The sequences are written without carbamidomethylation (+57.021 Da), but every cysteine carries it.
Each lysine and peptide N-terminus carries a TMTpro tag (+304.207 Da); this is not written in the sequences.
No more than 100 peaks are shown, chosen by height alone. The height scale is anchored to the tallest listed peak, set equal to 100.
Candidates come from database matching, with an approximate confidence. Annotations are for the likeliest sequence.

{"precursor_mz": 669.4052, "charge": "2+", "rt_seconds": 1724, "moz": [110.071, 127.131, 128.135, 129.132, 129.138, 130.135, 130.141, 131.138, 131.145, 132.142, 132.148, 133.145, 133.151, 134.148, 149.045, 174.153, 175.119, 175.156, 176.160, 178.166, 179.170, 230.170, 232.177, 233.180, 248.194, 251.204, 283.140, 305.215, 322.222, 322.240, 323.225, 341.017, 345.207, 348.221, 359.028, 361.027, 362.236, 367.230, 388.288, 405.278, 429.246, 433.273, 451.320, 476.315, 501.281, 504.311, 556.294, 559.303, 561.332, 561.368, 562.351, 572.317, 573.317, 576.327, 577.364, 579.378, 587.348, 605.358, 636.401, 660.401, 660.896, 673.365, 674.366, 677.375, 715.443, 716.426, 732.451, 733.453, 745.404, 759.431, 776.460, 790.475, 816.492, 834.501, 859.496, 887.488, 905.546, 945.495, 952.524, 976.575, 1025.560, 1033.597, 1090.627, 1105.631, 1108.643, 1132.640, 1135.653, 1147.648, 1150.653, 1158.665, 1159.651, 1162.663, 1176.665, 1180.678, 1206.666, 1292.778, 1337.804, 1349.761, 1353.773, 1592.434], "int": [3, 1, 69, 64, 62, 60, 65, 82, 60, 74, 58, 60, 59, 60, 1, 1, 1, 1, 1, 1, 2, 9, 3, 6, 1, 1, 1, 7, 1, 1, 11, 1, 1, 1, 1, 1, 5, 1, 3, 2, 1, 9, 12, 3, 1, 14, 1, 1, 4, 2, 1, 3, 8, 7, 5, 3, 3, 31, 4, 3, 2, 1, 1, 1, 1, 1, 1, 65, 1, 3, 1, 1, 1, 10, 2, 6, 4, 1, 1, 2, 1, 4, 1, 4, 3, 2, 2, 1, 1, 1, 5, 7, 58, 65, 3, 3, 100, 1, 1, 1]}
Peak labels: 127.131 = reporter ion, 128.135 = reporter ion, 129.132 = reporter ion, 129.138 = reporter ion, 130.135 = reporter ion, 130.141 = reporter ion, 131.138 = reporter ion, 131.145 = reporter ion, 132.142 = reporter ion, 132.148 = reporter ion, 133.145 = reporter ion, 133.151 = reporter ion, 134.148 = reporter ion, 283.140 = PGQ internal, 305.215 = intact tag, 362.236 = b1, 367.230 = y4²⁺, 405.278 = a2, 433.273 = b2, 451.320 = y1, 476.315 = a3, 504.311 = b3, 561.368 = y2-H2O, 562.351 = y2-NH3, 577.364 = a4, 579.378 = y2, 587.348 = b4-H2O, 605.358 = b4, 636.401 = y3, 660.401 = precursor-H2O²⁺, 660.896 = precursor-H2O²⁺ 13C, 715.443 = y4-H2O, 716.426 = y4-NH3, 733.453 = y4, 759.431 = b6, 816.492 = y5-H2O, 834.501 = y5, 859.496 = a7, 887.488 = b7, 905.546 = y6, 976.575 = y7, 1337.804 = precursor
Top hit: GAATPGQK (very strong, 99%)
PTMs: only the fixed ones
Theoretical neutral mass: 1336.7960 Da
Intensity explained: 81%
Residues the ladder does not order: none

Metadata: Organism of origin: Rattus norvegicus. Sample conditions: material: hippocampus; time: aged (70 weeks old at start); tmt mix: ethanol gavage and water gavage rats; fraction: 6. Digestion was done with trypsin. The instrument in this experiment was Q Exactive HF.